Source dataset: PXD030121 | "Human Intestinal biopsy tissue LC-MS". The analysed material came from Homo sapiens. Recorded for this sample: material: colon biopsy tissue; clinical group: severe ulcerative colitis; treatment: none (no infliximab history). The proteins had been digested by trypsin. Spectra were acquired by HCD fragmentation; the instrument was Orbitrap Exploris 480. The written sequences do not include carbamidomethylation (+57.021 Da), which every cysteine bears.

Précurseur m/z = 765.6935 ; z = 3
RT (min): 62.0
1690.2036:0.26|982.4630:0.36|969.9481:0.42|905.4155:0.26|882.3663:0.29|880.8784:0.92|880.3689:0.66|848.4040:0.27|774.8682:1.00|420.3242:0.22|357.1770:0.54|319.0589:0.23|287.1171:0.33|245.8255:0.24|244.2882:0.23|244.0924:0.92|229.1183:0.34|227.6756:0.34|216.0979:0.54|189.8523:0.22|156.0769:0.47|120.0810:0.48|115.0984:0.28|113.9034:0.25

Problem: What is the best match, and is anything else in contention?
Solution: NELENFPLNTIQHCQAVMH (very strong)

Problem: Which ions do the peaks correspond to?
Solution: y13(2+) 774.8682; b2 244.0924; b3 357.1770; a2 216.0979; imm. F 120.0810; y1 156.0769; y16(2+) 969.9481; y4(2+) 229.1183; y2 287.1171; y7 882.3663; y14(2+) 848.4040; y15(2+) 905.4155

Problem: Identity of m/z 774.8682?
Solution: That peak, m/z 774.8682, is y13(2+): the last 13 residues (PLNTIQHCQAVMH), charge 2+.

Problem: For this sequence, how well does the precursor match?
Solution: We calculate m/z 765.6930, so the error is +0.6 ppm.

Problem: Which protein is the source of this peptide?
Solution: Epidermal growth factor receptor kinase substrate 8 (EPS8, Q12929), residues 123 to 141.